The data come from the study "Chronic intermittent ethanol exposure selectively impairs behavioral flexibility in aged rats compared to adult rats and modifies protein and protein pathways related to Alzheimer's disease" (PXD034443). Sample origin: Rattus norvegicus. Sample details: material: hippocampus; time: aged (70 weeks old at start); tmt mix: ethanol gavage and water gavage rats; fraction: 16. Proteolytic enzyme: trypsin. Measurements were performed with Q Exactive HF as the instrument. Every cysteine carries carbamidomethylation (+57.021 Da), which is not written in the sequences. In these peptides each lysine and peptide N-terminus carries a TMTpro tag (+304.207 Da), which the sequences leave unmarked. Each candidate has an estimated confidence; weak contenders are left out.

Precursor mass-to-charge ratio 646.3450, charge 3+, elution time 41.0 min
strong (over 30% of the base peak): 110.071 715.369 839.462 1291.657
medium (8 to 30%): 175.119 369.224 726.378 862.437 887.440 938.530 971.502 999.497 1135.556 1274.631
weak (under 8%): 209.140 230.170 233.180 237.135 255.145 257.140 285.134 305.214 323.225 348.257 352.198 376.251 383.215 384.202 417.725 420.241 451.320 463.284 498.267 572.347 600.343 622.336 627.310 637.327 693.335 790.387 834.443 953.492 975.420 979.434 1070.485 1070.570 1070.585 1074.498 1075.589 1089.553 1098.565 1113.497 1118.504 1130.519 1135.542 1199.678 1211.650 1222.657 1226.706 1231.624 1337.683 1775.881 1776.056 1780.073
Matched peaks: 715.369 b4+; 839.462 y7+; 110.071 imm. H; 862.437 b5+; 938.530 y8+; 971.502 a6+; 369.224 y3+; 999.497 b6+; 726.378 y6+; 175.119 y1+; 352.198 y3-NH3+; 1098.565 b7+; 1075.589 y9+; 348.257 a1+; 1070.570 a7+; 498.267 y4+; 834.443 a5+; 627.310 y5+; 285.134 FH internal; 305.214 tag ion; 1222.657 y10+; 209.140 HV-CO internal; 572.347 a3+; 257.140 FH-CO internal; 463.284 b2+; 1337.683 y11+; 1211.650 b8+; 255.145 y2-NH3+; 237.135 HV internal; 384.202 FHV internal; 600.343 b3+; 376.251 b1+
Ranking: {"ASHDFHVIVEEPPR": "firm, 99%"}
Modifications: only the fixed ones
Chemical formula: C81[13C]7H134N22[15N]2O25
Matched intensity: 57%
Bonds covered: 12 of 13
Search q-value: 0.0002
Precursor neutral mass: 1936.013 Da
Order not fixed by the main ion series: none